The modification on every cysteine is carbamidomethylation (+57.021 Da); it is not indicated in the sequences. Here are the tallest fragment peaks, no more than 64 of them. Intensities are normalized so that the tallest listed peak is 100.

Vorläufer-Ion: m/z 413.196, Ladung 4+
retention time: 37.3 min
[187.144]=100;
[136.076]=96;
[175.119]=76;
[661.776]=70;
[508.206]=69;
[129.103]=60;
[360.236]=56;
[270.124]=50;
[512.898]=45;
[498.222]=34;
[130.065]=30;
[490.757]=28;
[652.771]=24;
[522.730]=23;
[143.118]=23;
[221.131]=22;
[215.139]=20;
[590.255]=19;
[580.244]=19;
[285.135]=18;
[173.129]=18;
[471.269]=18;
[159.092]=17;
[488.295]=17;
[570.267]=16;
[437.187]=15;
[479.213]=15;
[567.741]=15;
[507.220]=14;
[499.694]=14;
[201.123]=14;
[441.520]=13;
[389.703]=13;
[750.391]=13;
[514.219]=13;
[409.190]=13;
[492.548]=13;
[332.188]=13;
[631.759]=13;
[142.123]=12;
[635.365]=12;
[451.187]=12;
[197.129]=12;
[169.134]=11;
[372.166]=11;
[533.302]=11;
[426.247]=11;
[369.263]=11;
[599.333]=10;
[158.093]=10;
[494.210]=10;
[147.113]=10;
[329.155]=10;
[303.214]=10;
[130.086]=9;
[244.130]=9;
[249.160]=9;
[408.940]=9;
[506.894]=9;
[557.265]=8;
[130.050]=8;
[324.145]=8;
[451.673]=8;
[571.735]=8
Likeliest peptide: ITIYDQENFQGKR + a calcium ion in place of two protons (+37.947 Da) (site open) - very likely
Species: Homo sapiens
Fragment annotation: 136.076 immonium Y, 158.093 y1-NH3+, 175.119 y1+, 187.144 a2+, 197.129 b2-H2O+, 215.139 b2+, 303.214 y2+, 360.236 y3+, 408.940 prec-NH3++++, 409.190 prec-NH3++++ isotope, 441.520 y10+++, 471.269 y4-NH3+, 479.213 y11+++, 488.295 y4+, 512.898 y12+++, 571.735 y9-NH3++, 580.244 y9++, 635.365 y5+, 652.771 y10-H2O++, 661.776 y10++

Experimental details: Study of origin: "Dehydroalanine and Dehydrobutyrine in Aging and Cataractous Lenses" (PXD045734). Source species: Homo sapiens. Recorded for this sample: material: lens fiber cells; extract: urea-insoluble fraction; lens region: inner nucleus. The peptides come from proteins digested with trypsin. MS/MS on Q Exactive, fragmentation by HCD.